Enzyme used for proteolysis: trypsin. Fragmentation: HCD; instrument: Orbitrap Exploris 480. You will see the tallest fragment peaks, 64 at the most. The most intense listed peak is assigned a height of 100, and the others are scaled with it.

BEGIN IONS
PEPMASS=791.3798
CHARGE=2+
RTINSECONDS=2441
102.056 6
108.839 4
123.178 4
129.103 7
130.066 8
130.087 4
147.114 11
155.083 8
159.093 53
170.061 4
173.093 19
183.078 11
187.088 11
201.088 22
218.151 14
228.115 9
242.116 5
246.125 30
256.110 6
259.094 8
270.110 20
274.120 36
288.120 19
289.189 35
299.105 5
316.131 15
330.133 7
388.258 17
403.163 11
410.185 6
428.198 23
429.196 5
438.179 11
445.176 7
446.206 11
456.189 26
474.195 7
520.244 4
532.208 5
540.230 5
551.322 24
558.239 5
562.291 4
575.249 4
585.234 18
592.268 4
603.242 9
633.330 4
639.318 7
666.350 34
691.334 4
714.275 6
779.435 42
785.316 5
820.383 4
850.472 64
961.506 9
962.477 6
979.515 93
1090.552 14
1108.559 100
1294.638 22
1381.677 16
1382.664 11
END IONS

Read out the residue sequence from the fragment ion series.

Charge 2+ and m/z 791.3798 put the neutral mass of the precursor at 1580.745 Da.

y series, C-terminal residue first, counted from water plus a proton (19.018):
y1 147.114: +128.096 = K
y2 218.151: +71.037 = A
y3 289.189: +71.038 = A
y4 388.258: +99.069 = V
y5 551.322: +163.064 = Y
y6 666.350: +115.028 = D
y7 779.435: +113.085 = L/I
y8 850.472: +71.037 = A
y9 979.515: +129.043 = E
y10 1108.559: +129.044 = E
y11 1294.638: +186.079 = W
y12 1381.677: +87.039 = S
Step from the final y ion to the whole peptide (MH+): 200.08 = a gap that could be A + E, or C + P

For the b series, read from the N-terminus and start from a proton (1.007):
b2 201.088: +200.081 = a gap that could be A + E, or C + P
b3 288.120: +87.032 = S
b5 603.242: +315.122 = a gap that could be E + W

Partial sequence: [200.081 Da]SWEEALDYVAAK. Leu and Ile weigh the same, so both are written L.

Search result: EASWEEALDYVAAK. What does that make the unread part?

The gap of 200.081 is EA, calculated 200.080.
Peptide mass: 1580.736 Da (calculated).

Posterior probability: 0.99
Matched peaks: a1 102.056; y1-H2O 129.103; y1-NH3 130.087; y1 147.114; immonium W 159.093; a2 173.093; b2-H2O 183.078; b2 201.088; y2 218.151; internal SW-CO 246.125; internal SW-H2O 256.110; internal EE 259.094; b3-H2O 270.110; internal SW 274.120; b3 288.120; y3 289.189; internal WE 316.131; internal EEA 330.133; y4 388.258; internal SWE 403.163; internal WEE 445.176; b4-H2O 456.189; internal SWEE 532.208; y5 551.322; a5 575.249; b5-H2O 585.234; b5 603.242; y6 666.350; y12(2+) 691.334; b6-H2O 714.275; y7 779.435; b7-H2O 785.316; y8 850.472; y9-H2O 961.506; y9 979.515; y10-H2O 1090.552; y10 1108.559; y11 1294.638; y12 1381.677